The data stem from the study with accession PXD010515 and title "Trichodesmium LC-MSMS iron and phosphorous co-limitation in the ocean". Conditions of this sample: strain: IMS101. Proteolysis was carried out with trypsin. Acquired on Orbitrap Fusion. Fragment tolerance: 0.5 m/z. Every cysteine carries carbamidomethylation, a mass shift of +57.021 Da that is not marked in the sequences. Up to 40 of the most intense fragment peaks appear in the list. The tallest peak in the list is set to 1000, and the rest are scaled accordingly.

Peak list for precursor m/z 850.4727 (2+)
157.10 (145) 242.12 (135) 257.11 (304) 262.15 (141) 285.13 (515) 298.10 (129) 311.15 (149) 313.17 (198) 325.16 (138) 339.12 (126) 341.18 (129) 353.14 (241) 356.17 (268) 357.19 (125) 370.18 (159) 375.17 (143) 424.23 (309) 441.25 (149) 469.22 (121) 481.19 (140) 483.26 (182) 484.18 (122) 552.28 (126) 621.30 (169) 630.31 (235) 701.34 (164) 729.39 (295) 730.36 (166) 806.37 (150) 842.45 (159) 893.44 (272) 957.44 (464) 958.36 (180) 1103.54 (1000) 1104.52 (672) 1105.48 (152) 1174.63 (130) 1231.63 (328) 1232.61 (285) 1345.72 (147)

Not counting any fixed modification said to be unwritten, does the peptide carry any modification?
No modifications to list.

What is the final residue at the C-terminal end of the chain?
Lysine, K.

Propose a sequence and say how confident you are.
  VGQALGAPLSGQFVLDK: 0.99

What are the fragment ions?
b2	157.10
a3	257.11
y2	262.15
b3	285.13
b4-NH3	339.12
b4	356.17
y3	375.17
a5	441.25
b5	469.22
y10++	552.28
y5	621.30
y7	806.37
precursor-NH3++	842.45
y8	893.44
y10	1103.54
y10 isotope	1104.52
y11	1174.63
y12	1231.63
y12 isotope	1232.61